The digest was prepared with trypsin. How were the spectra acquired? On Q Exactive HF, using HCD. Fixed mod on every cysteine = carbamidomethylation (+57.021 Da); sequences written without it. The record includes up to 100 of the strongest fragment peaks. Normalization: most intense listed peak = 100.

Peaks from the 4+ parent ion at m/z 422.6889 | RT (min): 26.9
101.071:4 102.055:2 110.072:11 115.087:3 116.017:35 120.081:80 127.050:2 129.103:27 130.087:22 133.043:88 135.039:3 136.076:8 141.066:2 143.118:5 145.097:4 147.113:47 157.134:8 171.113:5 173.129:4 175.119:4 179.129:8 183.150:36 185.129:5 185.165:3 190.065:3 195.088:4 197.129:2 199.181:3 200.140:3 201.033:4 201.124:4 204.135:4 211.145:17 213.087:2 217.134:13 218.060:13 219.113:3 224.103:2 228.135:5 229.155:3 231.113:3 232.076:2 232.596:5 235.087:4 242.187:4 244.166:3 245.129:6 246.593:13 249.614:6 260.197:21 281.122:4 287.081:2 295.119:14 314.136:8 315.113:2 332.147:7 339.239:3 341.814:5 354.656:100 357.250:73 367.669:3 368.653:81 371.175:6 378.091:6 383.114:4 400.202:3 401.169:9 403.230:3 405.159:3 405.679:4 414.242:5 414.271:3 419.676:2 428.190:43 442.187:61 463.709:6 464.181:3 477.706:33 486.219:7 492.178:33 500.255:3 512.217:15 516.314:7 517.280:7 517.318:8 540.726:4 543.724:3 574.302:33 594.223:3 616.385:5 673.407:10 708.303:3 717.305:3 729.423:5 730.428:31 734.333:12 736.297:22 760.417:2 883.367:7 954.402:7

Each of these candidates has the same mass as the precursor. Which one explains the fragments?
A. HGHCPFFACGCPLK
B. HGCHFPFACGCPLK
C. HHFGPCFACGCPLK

(A)

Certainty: 99%
Explained peaks: 110.07 -> Imm-H, 120.08 -> Imm-F, 129.10 -> y1-H2O, 130.09 -> y1-NH3, 133.04 -> Imm-C(cam), 147.11 -> y1, 179.13 -> y3^2+, 183.15 -> PL-CO internal, 190.07 -> CG-CO internal, 195.09 -> b2, 211.15 -> PL internal, 217.13 -> PF-CO internal, 218.06 -> CG internal, 219.11 -> FA internal, 232.08 -> AC internal, 242.19 -> y2-H2O, 245.13 -> PF internal, 246.59 -> b4^2+, 260.20 -> y2, 295.12 -> b5^2+, 314.14 -> b3-H2O, 315.11 -> GCP internal, 332.15 -> b3, 339.24 -> y3-H2O, 357.25 -> y3, 367.67 -> y6^2+, 368.65 -> b6^2+, 371.18 -> CPL internal, 378.09 -> CGC internal, 405.16 -> CPF internal, 442.19 -> b7^2+, 464.18 -> a4, 477.71 -> b8^2+, 492.18 -> b4, 500.26 -> y4-NH3, 517.28 -> y4, 574.30 -> y5, 708.30 -> a6, 717.31 -> y6-NH3, 734.33 -> y6, 736.30 -> b6, 883.37 -> b7, 954.40 -> b8